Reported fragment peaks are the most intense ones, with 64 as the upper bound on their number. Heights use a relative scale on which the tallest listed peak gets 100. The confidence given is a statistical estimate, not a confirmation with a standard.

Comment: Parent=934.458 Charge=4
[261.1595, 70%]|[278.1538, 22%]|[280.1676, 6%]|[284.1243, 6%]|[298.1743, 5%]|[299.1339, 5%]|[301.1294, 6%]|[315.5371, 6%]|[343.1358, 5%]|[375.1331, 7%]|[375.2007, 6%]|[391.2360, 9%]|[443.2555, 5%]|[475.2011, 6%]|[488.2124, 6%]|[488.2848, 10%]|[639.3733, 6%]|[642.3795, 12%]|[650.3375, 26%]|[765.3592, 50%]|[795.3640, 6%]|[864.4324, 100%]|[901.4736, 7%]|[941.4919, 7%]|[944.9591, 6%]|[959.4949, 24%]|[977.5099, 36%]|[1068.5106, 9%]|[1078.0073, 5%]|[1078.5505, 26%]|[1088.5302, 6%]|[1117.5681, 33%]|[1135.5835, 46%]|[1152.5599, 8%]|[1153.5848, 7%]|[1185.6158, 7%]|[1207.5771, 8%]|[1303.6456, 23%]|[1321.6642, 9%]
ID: IFIGGLNWNTTEEGLKDYFSQWGTIVDC[Carbamidomethyl]VIMK [0.90]
Theoretical neutral mass: 3733.8160 Da
Explained intensity: 81%
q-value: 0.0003
Source protein: RRM domain-containing protein (NEMVEDRAFT_v1g35532, A7RG33)
Residues whose order the peaks leave open: I1-F2, I3-G5, L6-D17, Y18-Q21, C28-V29, M31-K32
Fragment matches: 864.4324 y_7, 261.1595 b_2, 765.3592 y_6, 1135.5835 y_10, 977.5099 y_8, 1117.5681 y_10-H2O, 1078.5505 y_9, 650.3375 y_5, 959.4949 y_8-H2O, 1303.6456 y_11-H2O, 278.1538 y_2, 488.2848 b_5, 1321.6642 y_11, 391.2360 y_3, 1207.5771 b_21(2+), 375.1331 int VDC[Carbamidomethyl], 488.2124 int IVDC[Carbamidomethyl], 375.2007 int FIGG, 301.1294 int NW, 944.9591 b_17(2+)

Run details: The sample material stems from Nematostella vectensis. Peptides were generated by digestion with trypsin. Run on Q Exactive, fragmented with HCD.